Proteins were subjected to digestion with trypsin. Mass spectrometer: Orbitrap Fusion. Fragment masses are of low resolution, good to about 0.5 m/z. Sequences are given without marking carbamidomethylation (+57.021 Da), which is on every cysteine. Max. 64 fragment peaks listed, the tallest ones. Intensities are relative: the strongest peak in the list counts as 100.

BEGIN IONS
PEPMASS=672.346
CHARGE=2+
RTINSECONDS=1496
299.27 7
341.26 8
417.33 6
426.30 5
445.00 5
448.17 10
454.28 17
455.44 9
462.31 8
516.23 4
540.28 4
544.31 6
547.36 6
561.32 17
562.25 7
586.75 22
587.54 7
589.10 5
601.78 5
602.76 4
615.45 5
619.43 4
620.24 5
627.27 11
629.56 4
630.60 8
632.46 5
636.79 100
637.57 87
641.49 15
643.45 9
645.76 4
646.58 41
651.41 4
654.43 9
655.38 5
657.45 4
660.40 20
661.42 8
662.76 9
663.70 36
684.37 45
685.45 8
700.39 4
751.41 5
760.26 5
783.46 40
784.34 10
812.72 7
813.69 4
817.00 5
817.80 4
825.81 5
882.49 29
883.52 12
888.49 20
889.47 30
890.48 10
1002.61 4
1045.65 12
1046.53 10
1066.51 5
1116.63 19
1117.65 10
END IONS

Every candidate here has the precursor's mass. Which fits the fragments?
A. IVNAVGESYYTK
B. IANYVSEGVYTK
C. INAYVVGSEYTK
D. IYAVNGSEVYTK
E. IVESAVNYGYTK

C

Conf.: 0.99
Peak assignments: 684.37: y6, 783.46: y7, 663.70: parent-H2O++, 882.49: y8, 660.40: b6, 1116.63: y10, 561.32: b5, 1045.65: y9, 883.52: y8 isotope, 627.27: y5, 784.34: y7 isotope, 1117.65: y10 isotope, 1046.53: y9 isotope, 643.45: b6-NH3, 685.45: y6 isotope, 661.42: b6 isotope, 462.31: b4, 299.27: b3, 562.25: b5 isotope, 544.31: b5-NH3, 540.28: y4, 700.39: b7-NH3